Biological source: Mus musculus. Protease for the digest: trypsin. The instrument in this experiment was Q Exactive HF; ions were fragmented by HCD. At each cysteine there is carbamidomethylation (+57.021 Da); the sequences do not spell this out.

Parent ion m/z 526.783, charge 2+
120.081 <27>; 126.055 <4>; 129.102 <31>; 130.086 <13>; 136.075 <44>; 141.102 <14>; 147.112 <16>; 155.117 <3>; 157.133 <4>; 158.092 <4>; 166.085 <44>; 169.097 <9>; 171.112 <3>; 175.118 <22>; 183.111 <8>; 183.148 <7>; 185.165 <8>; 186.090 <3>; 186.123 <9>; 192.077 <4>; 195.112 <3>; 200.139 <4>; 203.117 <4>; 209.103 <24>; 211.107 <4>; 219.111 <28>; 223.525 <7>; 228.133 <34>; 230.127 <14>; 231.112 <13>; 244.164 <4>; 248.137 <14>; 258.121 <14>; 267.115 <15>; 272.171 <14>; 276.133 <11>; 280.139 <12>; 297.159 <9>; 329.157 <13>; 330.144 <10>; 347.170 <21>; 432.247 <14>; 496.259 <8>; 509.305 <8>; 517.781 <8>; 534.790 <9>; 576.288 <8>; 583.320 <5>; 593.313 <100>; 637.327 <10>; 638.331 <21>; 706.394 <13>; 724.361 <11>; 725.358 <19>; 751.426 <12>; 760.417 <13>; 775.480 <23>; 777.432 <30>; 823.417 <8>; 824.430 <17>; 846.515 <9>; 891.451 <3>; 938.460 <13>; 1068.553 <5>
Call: QFAIPSHPR
Chance of being right: 0.99
Theoretical neutral mass: 1051.5563 Da; Backbone bonds with an ion: 6 of 8; Organism: Mus musculus; Precursor neutral mass: 1051.551 Da; Order not fixed by the main ion series: Q1-F2, S6-H7
Fragment ions: 593.313 (y5); 777.432 (y7); 120.081 (Imm-F); 175.118 (y1); 347.170 (b3); 248.137 (a2); 272.171 (y2); 258.121 (b2-H2O); 329.157 (b3-H2O); 706.394 (y6); 276.133 (b2); 330.144 (b3-NH3); 297.159 (y5++); 496.259 (y4); 576.288 (y5-NH3); 517.781 (prec-H2O++); 158.092 (y1-NH3)